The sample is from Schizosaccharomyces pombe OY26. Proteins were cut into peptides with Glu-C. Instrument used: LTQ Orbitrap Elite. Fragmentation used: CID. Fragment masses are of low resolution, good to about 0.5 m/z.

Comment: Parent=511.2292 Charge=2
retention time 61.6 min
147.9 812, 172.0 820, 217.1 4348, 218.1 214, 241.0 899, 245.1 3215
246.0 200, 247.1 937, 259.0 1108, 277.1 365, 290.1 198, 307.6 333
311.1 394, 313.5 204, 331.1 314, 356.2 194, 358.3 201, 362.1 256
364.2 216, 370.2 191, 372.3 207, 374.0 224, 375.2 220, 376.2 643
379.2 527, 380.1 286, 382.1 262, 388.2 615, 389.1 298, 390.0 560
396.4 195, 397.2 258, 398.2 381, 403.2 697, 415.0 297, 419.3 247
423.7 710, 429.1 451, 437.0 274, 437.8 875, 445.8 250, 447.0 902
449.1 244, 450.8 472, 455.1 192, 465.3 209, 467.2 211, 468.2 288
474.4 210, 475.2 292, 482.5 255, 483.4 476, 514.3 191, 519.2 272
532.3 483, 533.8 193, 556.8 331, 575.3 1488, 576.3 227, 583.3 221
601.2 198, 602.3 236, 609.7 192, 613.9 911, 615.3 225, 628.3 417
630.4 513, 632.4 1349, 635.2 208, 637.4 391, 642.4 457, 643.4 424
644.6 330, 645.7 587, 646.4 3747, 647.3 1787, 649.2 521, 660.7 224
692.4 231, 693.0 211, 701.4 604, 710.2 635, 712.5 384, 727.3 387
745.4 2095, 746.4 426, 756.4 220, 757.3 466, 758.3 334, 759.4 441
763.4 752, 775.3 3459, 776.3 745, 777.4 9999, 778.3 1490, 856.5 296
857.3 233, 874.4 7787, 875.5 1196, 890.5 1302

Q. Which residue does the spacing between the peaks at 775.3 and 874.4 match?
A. Gap: 99.1 | Match: valine (V) | Residue mass: 99.1

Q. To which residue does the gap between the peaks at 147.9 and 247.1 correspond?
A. The gap is 99.2, which matches valine (V), residue mass 99.1.

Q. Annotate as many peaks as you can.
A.
874.4	b_7
775.3	b_6
745.4	y_6-H2O
647.3	b_5
632.4	y_5
875.5	b_7 isotope
259.0	b_2
247.1	y_2
447.0	y_7^2+
241.0	b_2-H2O
437.8	b_7^2+ or y_7-H2O^2+
147.9	y_1
763.4	y_6
776.3	b_6 isotope
390.0	b_3
757.3	b_6-H2O
856.5	b_7-H2O
519.2	b_4
362.1	a_3
615.3	y_5-NH3
375.2	y_3

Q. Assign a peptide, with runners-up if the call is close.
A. (+42.01)-SEMEKQVE
Certainty: 99%
Other candidates: none in contention